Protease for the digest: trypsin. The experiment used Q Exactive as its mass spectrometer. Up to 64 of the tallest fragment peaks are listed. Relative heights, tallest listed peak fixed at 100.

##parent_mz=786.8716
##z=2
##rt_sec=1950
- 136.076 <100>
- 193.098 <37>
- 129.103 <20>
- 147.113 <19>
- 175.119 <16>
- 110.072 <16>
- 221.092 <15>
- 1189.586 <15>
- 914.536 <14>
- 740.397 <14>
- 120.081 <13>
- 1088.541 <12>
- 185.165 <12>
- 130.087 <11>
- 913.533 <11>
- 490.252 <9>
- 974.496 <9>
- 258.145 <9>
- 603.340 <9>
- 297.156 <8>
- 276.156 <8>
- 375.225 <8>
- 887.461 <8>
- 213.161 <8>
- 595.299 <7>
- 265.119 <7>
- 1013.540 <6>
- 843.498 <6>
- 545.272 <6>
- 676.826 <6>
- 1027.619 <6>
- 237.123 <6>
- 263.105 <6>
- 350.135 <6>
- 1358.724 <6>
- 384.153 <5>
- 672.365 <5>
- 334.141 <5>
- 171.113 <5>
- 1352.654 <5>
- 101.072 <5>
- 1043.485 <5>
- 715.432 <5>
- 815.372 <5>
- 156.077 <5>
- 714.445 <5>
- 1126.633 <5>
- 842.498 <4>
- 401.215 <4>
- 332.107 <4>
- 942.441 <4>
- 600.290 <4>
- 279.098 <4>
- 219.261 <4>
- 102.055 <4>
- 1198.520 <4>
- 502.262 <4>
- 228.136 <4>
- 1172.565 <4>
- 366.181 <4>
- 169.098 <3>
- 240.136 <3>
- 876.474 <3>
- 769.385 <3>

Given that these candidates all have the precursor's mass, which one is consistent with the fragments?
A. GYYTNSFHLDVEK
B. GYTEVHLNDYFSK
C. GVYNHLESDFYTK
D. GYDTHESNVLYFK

A, i.e. GYYTNSFHLDVEK. How many b and y ions does each candidate match? 16 for A, 4 for B, 1 for C and 4 for D.

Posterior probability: 99%
Labelled peaks:
- Y immonium, 136.076
- a2, 193.098
- y1-H2O, 129.103
- y1, 147.113
- H immonium, 110.072
- b2, 221.092
- y10, 1189.586
- y6, 740.397
- F immonium, 120.081
- y9, 1088.541
- y1-NH3, 130.087
- y4, 490.252
- y8, 974.496
- y2-H2O, 258.145
- y5, 603.340
- y2, 276.156
- y3, 375.225
- y7, 887.461
- y10++, 595.299
- int(YT), 265.119
- y11++, 676.826
- int(YT-CO), 237.123
- b3, 384.153
- y11, 1352.654
- E immonium, 102.055
- b10, 1198.520
- y10-NH3, 1172.565